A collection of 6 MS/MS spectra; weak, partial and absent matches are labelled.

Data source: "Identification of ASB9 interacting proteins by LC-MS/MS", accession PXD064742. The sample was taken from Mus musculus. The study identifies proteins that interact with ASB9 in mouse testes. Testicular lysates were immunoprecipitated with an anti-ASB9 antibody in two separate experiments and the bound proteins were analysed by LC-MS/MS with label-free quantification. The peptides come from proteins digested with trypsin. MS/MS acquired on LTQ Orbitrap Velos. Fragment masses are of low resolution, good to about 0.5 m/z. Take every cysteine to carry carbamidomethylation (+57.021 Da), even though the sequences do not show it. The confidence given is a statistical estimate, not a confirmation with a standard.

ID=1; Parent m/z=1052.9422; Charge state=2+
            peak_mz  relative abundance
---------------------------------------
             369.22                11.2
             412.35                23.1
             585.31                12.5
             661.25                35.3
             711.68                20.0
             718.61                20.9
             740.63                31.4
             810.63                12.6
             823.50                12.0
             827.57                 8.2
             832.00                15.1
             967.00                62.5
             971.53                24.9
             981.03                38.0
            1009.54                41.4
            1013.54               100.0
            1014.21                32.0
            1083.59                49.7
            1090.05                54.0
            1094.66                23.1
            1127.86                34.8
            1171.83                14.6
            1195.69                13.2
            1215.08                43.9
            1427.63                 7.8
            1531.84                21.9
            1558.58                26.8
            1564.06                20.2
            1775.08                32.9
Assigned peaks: -
Assignment: unknown

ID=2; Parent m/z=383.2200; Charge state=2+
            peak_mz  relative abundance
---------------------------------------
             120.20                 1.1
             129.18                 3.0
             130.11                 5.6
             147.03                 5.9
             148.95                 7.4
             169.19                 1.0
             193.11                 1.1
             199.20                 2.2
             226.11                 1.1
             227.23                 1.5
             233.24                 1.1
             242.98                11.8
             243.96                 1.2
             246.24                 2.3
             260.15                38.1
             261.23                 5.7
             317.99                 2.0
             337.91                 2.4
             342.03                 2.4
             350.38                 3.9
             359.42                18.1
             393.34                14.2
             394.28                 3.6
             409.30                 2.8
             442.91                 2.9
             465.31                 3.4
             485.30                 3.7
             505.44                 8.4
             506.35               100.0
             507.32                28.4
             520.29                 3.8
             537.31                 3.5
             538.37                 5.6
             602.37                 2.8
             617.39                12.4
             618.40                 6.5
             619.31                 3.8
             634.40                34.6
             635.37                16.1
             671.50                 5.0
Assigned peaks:
147.03,y1
246.24,y2
393.34,y3
506.35,y4
634.40,y6
260.15,b3
520.29,b5
619.31,b6
129.18,y1-H2O
130.11,y1-NH3
617.39,y6-NH3
394.28,y3 13C
507.32,y4 13C
618.40,y6-NH3 13C
635.37,y6 13C
Assignment: MGALFVK, low

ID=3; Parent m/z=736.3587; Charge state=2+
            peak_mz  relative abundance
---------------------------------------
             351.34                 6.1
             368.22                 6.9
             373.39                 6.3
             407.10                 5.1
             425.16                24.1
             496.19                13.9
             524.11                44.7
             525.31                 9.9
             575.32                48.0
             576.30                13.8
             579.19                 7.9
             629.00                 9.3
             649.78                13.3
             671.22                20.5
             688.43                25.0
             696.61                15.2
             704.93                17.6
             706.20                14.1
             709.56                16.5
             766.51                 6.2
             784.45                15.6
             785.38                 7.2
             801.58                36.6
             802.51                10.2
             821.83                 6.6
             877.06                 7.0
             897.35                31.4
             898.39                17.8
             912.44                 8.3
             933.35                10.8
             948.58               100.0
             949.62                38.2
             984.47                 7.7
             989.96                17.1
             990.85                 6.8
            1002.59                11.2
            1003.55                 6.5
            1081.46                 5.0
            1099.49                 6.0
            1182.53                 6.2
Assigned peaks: -
Assignment: unassigned

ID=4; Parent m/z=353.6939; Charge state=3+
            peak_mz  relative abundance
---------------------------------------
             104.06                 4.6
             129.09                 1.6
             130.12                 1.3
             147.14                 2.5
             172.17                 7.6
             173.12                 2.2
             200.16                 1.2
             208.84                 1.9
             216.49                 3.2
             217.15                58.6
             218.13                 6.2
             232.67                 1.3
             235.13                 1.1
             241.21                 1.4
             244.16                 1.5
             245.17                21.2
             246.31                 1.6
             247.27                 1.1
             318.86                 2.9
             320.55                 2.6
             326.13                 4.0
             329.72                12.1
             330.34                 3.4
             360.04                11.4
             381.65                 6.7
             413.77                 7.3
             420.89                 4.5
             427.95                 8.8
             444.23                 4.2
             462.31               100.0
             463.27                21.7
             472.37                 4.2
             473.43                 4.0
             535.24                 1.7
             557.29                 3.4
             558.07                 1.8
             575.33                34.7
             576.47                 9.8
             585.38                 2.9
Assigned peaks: -
Assignment: none found

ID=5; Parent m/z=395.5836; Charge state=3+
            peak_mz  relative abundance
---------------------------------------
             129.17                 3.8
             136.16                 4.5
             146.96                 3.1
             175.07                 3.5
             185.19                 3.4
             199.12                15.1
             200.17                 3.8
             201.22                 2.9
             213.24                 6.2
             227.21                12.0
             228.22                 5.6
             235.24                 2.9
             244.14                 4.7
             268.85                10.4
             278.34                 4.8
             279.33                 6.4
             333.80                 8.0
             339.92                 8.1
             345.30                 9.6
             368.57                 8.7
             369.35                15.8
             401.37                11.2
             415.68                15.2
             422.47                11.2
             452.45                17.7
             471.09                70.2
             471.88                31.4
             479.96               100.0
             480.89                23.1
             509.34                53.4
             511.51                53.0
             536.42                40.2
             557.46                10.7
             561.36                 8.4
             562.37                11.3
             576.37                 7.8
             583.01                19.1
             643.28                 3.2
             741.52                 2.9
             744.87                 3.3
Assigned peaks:
146.96,y1
244.14,y2
415.68,y7^2
479.96,y8^2
536.42,y9^2
227.21,b2
129.17,y1-H2O
199.12,a2
471.09,b8^2 or y8-H2O^2
Assignment: ILETSLKRPK, moderate

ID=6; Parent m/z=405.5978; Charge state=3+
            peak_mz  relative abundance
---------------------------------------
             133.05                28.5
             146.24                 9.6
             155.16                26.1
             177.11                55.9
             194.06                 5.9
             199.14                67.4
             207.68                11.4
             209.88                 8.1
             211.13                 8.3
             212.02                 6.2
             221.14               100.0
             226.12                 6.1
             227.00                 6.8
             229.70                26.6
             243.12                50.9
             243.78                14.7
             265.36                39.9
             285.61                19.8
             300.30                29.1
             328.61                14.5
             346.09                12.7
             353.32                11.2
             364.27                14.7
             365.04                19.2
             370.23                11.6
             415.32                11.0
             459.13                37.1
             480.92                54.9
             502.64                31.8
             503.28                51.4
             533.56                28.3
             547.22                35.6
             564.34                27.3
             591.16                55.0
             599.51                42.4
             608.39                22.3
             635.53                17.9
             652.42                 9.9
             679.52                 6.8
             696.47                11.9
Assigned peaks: -
Assignment: no reliable match